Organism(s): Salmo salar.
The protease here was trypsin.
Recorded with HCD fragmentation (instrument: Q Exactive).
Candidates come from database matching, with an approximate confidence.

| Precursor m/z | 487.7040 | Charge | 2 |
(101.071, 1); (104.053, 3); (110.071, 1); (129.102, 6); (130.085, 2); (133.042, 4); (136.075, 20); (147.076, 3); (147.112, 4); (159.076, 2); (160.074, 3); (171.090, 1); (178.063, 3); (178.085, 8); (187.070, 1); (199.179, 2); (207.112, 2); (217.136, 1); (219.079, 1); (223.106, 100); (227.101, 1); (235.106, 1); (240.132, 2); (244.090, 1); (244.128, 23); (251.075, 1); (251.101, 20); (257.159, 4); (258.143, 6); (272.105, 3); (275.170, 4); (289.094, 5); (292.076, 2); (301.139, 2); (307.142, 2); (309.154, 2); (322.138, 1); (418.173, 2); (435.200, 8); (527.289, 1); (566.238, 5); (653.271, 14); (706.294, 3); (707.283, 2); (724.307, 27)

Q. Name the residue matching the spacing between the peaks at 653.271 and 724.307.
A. They sit 71.036 apart, and that matches alanine (A) (residue mass 71.037).

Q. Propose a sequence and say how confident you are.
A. SYASMC[Carbamidomethyl]QK (good)

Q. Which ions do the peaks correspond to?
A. 147.112 y1 | 275.170 y2 | 435.200 y3 | 566.238 y4 | 653.271 y5 | 724.307 y6 | 251.101 b2 | 322.138 b3 | 129.102 y1-H2O | 130.085 y1-NH3 | 257.159 y2-H2O | 258.143 y2-NH3 | 418.173 y3-NH3 | 706.294 y6-H2O | 707.283 y6-NH3 | 223.106 a2 | 159.076 int. AS | 207.112 int. YA-CO | 219.079 int. SM | 235.106 int. YA | 289.094 int. C[Carbamidomethyl]Q | 292.076 int. MC[Carbamidomethyl] | 101.071 imm. Q | 104.053 imm. M | 133.042 imm. C(cam) | 136.075 imm. Y

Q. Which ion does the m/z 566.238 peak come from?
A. m/z 566.238 is labelled y4, which refers to the last 4 residues (MCQK), charge 1+.

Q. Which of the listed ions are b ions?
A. b2 and b3.